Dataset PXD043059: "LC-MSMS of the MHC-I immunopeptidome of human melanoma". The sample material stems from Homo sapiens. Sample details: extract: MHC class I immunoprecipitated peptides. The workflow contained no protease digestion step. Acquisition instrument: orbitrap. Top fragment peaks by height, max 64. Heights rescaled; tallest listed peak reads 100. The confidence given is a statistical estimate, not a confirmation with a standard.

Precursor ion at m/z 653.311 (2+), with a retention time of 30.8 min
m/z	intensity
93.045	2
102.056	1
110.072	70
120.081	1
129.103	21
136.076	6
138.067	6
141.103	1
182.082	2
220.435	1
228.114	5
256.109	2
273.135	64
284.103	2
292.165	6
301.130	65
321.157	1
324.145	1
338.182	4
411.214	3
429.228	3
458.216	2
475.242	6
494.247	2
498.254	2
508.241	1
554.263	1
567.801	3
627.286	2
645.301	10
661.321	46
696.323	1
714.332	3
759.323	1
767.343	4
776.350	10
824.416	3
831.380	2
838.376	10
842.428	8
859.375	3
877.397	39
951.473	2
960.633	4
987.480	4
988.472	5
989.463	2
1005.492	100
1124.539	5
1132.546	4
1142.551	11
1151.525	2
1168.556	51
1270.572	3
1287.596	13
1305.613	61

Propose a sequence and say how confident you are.
HYKTDWHRY (0.99)

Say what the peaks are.
immonium H = 110.072; immonium Y = 136.076; y(1) = 182.082; a(2) = 273.135; int. YK = 292.165; b(2) = 301.130; y(2)-NH3 = 321.157; int. WH = 324.145; y(2) = 338.182; b(3)-H2O = 411.214; b(3) = 429.228; y(3)-NH3 = 458.216; y(3) = 475.242; y(7)-H2O++ = 494.247; int. YKTD = 508.241; b(8)-NH3++ = 554.263; b(5)-H2O = 627.286; b(5) = 645.301; y(4) = 661.321; y(5)-NH3 = 759.323; y(5) = 776.350; b(6) = 831.380; y(6) = 877.397; y(7)-H2O = 987.480; y(7)-NH3 = 988.472; y(7) = 1005.492; b(8) = 1124.539; y(8)-NH3 = 1151.525; y(8) = 1168.556; parent = 1305.613

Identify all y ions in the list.
y1, y2, y3, y4, y5, y6, y7 and y8.